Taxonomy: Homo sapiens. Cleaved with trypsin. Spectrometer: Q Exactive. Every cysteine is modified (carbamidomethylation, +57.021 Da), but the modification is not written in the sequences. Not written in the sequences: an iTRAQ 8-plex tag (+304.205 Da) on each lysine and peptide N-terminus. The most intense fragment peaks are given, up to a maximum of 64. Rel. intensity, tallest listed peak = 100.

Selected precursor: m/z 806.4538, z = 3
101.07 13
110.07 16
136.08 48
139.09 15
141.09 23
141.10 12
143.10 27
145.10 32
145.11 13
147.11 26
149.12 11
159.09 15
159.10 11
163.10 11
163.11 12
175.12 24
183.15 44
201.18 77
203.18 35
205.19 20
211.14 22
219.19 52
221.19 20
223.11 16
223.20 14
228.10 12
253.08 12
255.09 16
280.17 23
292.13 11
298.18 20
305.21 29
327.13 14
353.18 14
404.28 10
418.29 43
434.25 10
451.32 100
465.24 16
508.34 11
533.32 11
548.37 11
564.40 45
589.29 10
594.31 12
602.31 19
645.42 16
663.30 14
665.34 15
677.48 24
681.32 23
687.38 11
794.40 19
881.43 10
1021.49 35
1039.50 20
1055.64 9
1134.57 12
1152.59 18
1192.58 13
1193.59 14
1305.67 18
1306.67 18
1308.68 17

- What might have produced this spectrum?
  #1 CESISGTLPISYQLLK [0.99]

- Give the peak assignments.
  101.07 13 Q immonium
110.07 16 ?
136.08 48 Y immonium
139.09 15 ?
141.09 23 ?
141.10 12 ?
143.10 27 ?
145.10 32 ?
145.11 13 ?
147.11 26 ?
149.12 11 ?
159.09 15 ?
159.10 11 ?
163.10 11 ?
163.11 12 ?
175.12 24 ?
183.15 44 ?
201.18 77 ?
203.18 35 ?
205.19 20 ?
211.14 22 ?
219.19 52 ?
221.19 20 ?
223.11 16 ?
223.20 14 ?
228.10 12 ?
253.08 12 ?
255.09 16 ?
280.17 23 internal PIS-H2O
292.13 11 ?
298.18 20 internal PIS
305.21 29 intact tag
327.13 14 ?
353.18 14 ?
404.28 10 ?
418.29 43 ?
434.25 10 ?
451.32 100 y1
465.24 16 b1
508.34 11 ?
533.32 11 ?
548.37 11 ?
564.40 45 y2
589.29 10 internal PISYQ
594.31 12 ?
602.31 19 ?
645.42 16 ?
663.30 14 b3-H2O
665.34 15 ?
677.48 24 y3
681.32 23 b3
687.38 11 ?
794.40 19 b4
881.43 10 b5
1021.49 35 b7-H2O
1039.50 20 b7
1055.64 9 y6
1134.57 12 b8-H2O
1152.59 18 b8
1192.58 13 ?
1193.59 14 ?
1305.67 18 ?
1306.67 18 ?
1308.68 17 ?

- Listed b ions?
  b1, b3, b4, b5, b7 and b8.

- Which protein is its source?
  Platelet endothelial cell adhesion molecule (PECAM1, P16284), residues 431 to 446.

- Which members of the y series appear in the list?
  y1, y2, y3 and y6.